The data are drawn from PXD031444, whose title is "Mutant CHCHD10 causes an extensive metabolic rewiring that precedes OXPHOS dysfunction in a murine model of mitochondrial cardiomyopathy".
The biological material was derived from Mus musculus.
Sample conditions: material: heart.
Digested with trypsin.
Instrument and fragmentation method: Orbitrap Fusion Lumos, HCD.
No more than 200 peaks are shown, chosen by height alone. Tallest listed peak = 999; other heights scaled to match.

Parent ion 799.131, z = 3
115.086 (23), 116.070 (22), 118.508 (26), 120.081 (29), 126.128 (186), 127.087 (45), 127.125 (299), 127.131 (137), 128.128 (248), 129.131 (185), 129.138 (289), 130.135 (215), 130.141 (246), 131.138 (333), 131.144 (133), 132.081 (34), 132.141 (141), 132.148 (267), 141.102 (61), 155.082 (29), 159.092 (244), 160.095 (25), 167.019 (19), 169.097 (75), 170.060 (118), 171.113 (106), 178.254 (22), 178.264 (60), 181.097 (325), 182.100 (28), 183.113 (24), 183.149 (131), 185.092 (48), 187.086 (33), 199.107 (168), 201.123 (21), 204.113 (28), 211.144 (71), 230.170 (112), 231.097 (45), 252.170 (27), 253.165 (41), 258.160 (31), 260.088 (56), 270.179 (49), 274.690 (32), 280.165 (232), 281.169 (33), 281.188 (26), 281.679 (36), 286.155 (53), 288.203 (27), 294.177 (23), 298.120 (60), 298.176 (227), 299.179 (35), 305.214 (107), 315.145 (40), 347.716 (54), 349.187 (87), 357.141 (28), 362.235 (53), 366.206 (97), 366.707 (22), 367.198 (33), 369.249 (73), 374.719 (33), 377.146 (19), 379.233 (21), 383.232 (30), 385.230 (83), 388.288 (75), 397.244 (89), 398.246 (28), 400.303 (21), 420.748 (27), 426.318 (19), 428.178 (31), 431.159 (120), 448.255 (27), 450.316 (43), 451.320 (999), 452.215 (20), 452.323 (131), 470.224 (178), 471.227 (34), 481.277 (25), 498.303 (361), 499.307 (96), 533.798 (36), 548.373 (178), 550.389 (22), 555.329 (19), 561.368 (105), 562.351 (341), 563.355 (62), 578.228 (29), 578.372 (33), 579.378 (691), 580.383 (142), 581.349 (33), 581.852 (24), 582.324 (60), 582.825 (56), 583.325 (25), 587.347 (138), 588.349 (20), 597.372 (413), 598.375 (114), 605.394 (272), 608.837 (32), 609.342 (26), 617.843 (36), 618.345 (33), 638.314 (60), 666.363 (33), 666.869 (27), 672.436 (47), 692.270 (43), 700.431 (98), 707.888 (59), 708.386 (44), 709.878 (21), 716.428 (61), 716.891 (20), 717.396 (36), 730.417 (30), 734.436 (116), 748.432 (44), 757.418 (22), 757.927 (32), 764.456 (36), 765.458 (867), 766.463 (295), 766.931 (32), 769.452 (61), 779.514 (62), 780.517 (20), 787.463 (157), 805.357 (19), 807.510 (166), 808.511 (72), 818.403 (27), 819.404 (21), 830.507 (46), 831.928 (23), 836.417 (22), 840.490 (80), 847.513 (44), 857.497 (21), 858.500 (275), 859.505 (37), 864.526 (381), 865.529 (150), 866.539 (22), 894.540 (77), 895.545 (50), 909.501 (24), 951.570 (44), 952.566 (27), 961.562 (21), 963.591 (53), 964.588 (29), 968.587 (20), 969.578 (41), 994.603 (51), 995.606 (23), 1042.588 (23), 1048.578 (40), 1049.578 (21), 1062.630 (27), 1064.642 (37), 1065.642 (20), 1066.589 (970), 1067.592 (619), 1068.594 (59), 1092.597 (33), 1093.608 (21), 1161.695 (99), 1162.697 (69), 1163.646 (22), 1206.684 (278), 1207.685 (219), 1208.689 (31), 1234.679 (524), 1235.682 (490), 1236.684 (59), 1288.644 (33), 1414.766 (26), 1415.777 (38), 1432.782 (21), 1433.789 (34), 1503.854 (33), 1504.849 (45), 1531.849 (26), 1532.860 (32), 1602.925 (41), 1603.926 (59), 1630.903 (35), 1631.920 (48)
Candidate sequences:
1) LRLDVPISGDPAPTVVWQK[TMTpro] (prob. 99%)
PTMs: a TMTpro tag on K19
Chemical formula: C104[13C]7H180N26[15N]2O30
Theoretical neutral mass: 2394.3596 Da
Intensity explained: 79%
Bond coverage: 15 of 18
From protein: Myosin-binding protein C, cardiac-type (Mybpc3, O70468)
Species: Mus musculus
Neutral mass: 2394.371 Da
Order taken from the database: L1-D4
Matched peaks: 126.128 tag reporter | 127.125 tag reporter | 127.131 tag reporter | 128.128 tag reporter | 129.131 tag reporter | 129.138 tag reporter | 130.135 tag reporter | 130.141 tag reporter | 131.138 tag reporter | 131.144 tag reporter | 132.141 tag reporter | 132.148 tag reporter | 141.102 int(PA-28) | 159.092 W immonium | 160.095 W immonium 13C | 169.097 int(PA) | 171.113 int(PT-28) | 181.097 int(PT-18) | 182.100 int(PT-18) 13C | 183.113 int(IS-18) | 183.149 int(PI-28) | 199.107 int(PT) | 201.123 int(IS) | 211.144 int(PI) | 253.165 b(2)-17 | 258.160 int(VW-28) | 260.088 int(SGD) | 280.165 int(PIS-18) | 281.169 int(PIS-18) 13C | 281.679 y(2)-17^2 | 286.155 int(VW) | 298.176 int(PIS) | 299.179 int(PIS) 13C | 305.214 whole tag | 315.145 int(WQ) | 347.716 b(6)^2 | 357.141 int(SGDP) | 367.198 int(PAPT) | 374.719 y(3)-17^2 | 383.232 y(3)^2 | 397.244 int(VPIS) | 398.246 int(VPIS) 13C | 451.320 y(1) | 452.323 y(1) 13C | 470.224 int(PISGD) | 471.227 int(PISGD) 13C | 481.277 b(4)-17 | 498.303 b(4) | 499.307 b(4) 13C | 533.798 b(10)^2 | 561.368 y(2)-18 | 562.351 y(2)-17 | 563.355 y(2)-17 13C | 579.378 y(2) | 580.383 y(2) 13C | 581.349 y(7)^2 | 581.852 y(7)^2 13C | 582.324 b(11)^2 | 582.825 b(11)^2 13C | 583.325 int(PTVVW) | 597.372 b(5) | 598.375 b(5) 13C | 608.837 b(12)-18^2 | 609.342 b(12)-18^2 13C | 617.843 b(12)^2 | 618.345 b(12)^2 13C | 666.363 b(13)^2 | 666.869 b(13)^2 13C | 707.888 b(14)-18^2 | 708.386 b(14)-18^2 13C | 716.891 b(14)^2 | 748.432 y(3)-17 | 757.418 b(15)-18^2 | 765.458 y(3) | 766.463 y(3) 13C | 779.514 a(7) | 780.517 a(7) 13C | 807.510 b(7) | 808.511 b(7) 13C | 864.526 y(4) | 865.529 y(4) 13C | 866.539 y(4) 13C2 | 894.540 b(8) | 895.545 b(8) 13C | 951.570 b(9) | 952.566 b(9) 13C | 963.591 y(5) | 964.588 y(5) 13C | 1048.578 b(10)-18 | 1049.578 b(10)-18 13C | 1064.642 y(6) | 1065.642 y(6) 13C | 1066.589 b(10) | 1067.592 b(10) 13C | 1068.594 b(10) 13C2 | 1161.695 y(7) | 1162.697 y(7) 13C | 1163.646 b(11) | 1206.684 a(12) | 1207.685 a(12) 13C | 1208.689 a(12) 13C2 | 1234.679 b(12) | 1235.682 b(12) 13C | 1236.684 b(12) 13C2 | 1414.766 b(14)-18 | 1415.777 b(14)-18 13C | 1432.782 b(14) | 1433.789 b(14) 13C | 1503.854 a(15) | 1504.849 a(15) 13C | 1531.849 b(15) | 1532.860 b(15) 13C | 1602.925 a(16) | 1603.926 a(16) 13C | 1630.903 b(16) | 1631.920 b(16) 13C